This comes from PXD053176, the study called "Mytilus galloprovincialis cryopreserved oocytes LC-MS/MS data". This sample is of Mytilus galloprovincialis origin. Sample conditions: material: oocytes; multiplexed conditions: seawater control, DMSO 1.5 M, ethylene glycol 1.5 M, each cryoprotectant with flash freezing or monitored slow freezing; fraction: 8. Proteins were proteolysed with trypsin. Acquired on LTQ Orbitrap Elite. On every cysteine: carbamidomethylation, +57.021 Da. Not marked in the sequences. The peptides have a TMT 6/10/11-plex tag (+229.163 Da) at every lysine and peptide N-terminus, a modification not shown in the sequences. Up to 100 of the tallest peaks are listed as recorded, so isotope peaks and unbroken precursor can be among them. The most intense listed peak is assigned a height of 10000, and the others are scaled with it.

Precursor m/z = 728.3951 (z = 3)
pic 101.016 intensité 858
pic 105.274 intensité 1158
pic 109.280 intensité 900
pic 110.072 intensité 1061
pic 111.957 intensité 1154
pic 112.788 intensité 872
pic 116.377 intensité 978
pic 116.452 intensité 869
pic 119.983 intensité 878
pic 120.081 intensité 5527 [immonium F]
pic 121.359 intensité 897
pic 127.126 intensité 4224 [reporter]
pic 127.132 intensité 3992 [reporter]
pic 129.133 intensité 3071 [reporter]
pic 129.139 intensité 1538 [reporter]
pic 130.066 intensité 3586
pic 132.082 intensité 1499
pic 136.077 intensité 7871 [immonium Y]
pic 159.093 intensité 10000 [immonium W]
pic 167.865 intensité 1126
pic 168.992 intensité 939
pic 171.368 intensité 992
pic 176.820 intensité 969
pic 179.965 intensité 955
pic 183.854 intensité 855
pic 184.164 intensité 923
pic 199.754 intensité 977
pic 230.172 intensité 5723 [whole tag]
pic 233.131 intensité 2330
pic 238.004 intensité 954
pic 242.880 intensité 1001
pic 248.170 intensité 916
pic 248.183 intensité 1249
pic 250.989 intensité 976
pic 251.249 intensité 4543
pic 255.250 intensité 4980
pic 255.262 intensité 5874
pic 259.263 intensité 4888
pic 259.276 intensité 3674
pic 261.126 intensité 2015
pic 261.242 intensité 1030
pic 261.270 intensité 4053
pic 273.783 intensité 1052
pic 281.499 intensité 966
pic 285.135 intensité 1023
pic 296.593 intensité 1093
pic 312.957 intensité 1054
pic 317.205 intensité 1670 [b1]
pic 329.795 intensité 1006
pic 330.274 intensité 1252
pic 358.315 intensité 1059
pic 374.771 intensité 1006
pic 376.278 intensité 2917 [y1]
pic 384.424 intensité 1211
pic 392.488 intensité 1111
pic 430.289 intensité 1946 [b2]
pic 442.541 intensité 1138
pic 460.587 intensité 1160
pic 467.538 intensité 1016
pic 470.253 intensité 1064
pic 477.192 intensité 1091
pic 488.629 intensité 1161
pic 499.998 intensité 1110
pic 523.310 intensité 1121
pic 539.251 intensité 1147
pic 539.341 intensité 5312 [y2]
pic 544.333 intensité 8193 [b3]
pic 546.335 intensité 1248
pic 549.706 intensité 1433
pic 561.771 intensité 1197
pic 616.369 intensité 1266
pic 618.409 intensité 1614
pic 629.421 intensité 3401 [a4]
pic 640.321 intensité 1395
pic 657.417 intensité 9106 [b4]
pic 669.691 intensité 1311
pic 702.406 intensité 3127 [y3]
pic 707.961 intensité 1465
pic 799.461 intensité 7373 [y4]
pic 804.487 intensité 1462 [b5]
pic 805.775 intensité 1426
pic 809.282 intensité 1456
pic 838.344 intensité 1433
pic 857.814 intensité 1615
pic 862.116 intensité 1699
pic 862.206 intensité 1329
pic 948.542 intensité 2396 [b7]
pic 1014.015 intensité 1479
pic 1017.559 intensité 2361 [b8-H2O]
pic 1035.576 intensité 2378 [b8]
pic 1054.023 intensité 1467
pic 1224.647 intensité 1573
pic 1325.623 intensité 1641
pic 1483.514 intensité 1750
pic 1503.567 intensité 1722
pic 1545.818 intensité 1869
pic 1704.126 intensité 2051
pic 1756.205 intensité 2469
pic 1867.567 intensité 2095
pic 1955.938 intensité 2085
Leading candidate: SLNLFGSSWYPYYK
Est. probability: 99%
Modifications: only the fixed ones; Chemical formula: C101[13C]8H153N19[15N]2O26; Theoretical neutral mass: 2182.1505 Da; Precursor error: +5.9 ppm; Matched intensity: 43%; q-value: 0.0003; Protein: V-type proton ATPase subunit a (MGAL_10B027985, A0A8B6DAR5); Protein positions: 472-485; Residues whose order the peaks leave open: G6-S7, W9-Y10